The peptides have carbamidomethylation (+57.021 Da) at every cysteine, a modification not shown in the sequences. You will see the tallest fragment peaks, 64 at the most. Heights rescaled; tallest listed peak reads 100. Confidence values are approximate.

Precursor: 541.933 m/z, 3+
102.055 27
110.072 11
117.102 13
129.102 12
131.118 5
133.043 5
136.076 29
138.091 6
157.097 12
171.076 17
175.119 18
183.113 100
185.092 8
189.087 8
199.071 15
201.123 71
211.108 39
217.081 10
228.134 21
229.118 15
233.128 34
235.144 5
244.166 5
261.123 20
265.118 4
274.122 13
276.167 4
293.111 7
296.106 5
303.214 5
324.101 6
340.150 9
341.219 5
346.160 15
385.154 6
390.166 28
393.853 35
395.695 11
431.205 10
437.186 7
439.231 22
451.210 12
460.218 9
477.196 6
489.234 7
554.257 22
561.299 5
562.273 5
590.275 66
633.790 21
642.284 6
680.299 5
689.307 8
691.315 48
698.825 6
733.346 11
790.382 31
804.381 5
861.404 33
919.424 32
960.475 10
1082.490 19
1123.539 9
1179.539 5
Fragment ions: {"imm. E": 102.06, "imm. C(cam)": 133.04, "imm. Y": 136.08, "y1": 175.12, "b2-NH3": 211.11, "b2": 228.13, "y2": 303.21, "b3": 341.22, "y8²⁺": 431.21, "y4": 561.30, "y10²⁺": 562.27, "y11²⁺": 642.28, "y12²⁺": 698.83, "y6": 733.35, "y7": 804.38, "y8": 861.40, "y9": 960.48, "y10": 1123.54}
Proposed peptides:
#1 VQLCYVGAGDEEKR (confidence 99%)
PTMs: only the fixed ones | Theoretical neutral mass: 1622.7723 Da | Share of listed intensity explained: 23% | Bonds covered: 10 of 13 | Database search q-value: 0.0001 | Source protein: Histone-lysine N-methyltransferase, H3 lysine-36 specific (Nsd1, O88491) | Protein positions: 516-529 | Residues the ladder does not order: V1-Q2, G9-D10
Probable second peptide in the scan: EVESPYEVHDYTR (3+, m/z 541.91): b2 229.12, y2 276.17, y3 439.23, y4 554.26, y5 691.32, y6 790.38, y7 919.42, y8 1082.49, y9 1179.54

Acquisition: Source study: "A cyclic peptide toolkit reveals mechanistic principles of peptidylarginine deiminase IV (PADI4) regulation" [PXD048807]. The sample analysed here came from Mus musculus. Sample details: strain: E14 mouse embryonic stem cells; material: cell lysate; genotype: stable expression of human PADI4; extract: cyclic peptide pull-down. The proteins underwent trypsin digestion. Fragmentation: HCD; instrument: Q Exactive.